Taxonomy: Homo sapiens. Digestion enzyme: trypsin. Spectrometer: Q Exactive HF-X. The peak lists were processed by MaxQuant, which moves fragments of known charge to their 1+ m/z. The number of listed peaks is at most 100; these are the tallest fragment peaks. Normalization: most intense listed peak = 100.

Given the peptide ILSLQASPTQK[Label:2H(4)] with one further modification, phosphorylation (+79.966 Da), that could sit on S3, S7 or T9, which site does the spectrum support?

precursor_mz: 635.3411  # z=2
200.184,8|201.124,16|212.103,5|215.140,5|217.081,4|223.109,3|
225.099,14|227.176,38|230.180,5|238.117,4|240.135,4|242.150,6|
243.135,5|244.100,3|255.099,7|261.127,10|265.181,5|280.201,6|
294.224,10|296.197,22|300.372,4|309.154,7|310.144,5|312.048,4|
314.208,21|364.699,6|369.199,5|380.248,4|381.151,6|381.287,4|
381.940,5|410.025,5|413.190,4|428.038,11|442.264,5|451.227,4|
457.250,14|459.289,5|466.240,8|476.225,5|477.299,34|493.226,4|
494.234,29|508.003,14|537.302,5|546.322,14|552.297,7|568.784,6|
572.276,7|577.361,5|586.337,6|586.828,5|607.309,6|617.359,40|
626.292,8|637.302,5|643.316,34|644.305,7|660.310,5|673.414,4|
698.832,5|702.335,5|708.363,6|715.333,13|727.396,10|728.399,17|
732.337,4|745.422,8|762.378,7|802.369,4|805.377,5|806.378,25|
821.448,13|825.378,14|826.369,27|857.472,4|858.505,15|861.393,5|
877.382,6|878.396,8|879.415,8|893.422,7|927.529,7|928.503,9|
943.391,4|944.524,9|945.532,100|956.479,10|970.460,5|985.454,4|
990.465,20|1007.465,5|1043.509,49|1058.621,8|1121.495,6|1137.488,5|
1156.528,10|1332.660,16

Fits S7, not T9: y3 at 380.248 and y4 at 477.299. Agreement with b3 at 314.208, y6 at 715.333 and y8 at 956.479 is found for S7 but not for S3. Answer: S7 (ILSLQAS[Phospho]PTQK[Label:2H(4)]).

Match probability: 99%
What each peak is: y3 at 380.248, y4 at 477.299, y5 at 644.305, y6 at 715.333, y8 at 956.479, y9 at 1043.509, b2 at 227.176, b3 at 314.208, y4-H2O at 459.289, y5-H3PO4 at 546.322, y5-H2O at 626.292, y6-H3PO4 at 617.359, y7-H3PO4 at 745.422, y7-H2O at 825.378, y7-NH3 at 826.369, y7-H2O++ at 413.190, y8-H3PO4 at 858.505, y9-H3PO4 at 945.532, y10-H3PO4 at 1058.621, b3-H2O at 296.197, int. LS at 201.124, int. LQ at 242.150, int. LSLQ at 442.264